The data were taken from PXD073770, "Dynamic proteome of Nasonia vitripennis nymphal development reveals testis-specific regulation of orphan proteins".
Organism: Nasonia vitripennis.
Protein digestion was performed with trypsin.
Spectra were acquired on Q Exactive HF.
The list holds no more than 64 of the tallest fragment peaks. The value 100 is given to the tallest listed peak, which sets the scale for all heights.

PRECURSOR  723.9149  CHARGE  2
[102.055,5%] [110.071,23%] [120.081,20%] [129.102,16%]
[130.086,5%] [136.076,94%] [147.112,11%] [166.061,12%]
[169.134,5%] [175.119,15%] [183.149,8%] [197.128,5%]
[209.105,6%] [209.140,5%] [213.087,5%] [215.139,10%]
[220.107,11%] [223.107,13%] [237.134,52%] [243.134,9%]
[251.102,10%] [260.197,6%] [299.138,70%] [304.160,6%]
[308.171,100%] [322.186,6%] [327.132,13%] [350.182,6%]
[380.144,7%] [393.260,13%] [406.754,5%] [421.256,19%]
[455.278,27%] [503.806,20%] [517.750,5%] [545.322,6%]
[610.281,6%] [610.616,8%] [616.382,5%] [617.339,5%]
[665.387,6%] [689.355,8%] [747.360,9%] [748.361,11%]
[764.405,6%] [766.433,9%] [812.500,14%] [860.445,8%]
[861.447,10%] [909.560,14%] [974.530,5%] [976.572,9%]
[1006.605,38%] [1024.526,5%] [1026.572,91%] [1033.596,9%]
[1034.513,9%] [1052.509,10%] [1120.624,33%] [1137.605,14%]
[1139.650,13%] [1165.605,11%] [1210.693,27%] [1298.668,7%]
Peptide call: VHAIPAIAEWIAR
Chance of being right: 0.90
Runners-up: none
Modifications: none; Elemental formula: C68H107N19O16; Error: +0.6 ppm; Explained intensity: 36%; Cleavages seen: 5 of 12; Observed mass: 1445.815 Da
Interpreted peaks: Imm-E at 102.055 | Imm-H at 110.071 | y1 at 175.119 | a2 at 209.140 | b2 at 237.134 | b3 at 308.171 | internal HAI at 322.186 | a4 at 393.260 | b4 at 421.256 | y4 at 545.322 | y9 at 1026.572 | y10 at 1139.650 | y11 at 1210.693
Probable co-eluting peptide: YYSGPLTYEILK [z=2] - y1 at 147.112 | y2 at 260.197 | b2 at 327.132 | y5 at 665.387 | y6 at 766.433 | y8 at 976.572 | y9 at 1033.596 | y10 at 1120.624